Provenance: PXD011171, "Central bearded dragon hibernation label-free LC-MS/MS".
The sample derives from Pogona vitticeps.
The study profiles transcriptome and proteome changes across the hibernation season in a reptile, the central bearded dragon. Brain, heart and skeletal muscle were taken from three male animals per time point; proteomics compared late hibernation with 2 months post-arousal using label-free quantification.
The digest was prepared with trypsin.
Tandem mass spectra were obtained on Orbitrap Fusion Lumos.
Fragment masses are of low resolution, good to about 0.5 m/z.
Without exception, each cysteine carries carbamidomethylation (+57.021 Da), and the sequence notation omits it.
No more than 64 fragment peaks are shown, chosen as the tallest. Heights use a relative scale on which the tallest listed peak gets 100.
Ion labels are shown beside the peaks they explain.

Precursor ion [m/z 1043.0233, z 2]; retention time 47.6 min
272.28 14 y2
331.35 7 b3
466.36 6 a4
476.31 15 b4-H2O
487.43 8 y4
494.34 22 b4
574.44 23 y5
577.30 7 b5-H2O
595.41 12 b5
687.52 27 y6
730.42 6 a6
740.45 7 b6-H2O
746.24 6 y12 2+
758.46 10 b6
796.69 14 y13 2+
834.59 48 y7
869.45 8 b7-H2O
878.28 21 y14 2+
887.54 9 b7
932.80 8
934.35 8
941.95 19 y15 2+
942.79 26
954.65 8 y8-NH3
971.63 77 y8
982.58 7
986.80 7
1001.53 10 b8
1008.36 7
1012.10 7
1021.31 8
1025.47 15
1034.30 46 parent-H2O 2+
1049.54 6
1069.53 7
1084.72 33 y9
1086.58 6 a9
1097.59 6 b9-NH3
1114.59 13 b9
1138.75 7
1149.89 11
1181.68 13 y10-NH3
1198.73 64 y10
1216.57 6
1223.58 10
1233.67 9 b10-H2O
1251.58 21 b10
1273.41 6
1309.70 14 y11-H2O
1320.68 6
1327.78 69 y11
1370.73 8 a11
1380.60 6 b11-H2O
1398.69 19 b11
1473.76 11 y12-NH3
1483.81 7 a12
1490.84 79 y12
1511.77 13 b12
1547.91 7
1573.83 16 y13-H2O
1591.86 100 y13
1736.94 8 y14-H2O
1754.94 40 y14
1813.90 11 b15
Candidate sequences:
  SDKYTYENLHFLSSKPR: 0.99
Modified residues: none
Chemical formula: C94H141N25O29
Mass error: -0.3 ppm
Bonds covered: 13 of 16
Protein match: Myozenin-2 (MYOZ2, A0A6J0STT9)
Protein positions: 68-84
Protein's organism: Pogona vitticeps
Residues the ladder does not order: S1-D2, S14-K15, P16-R17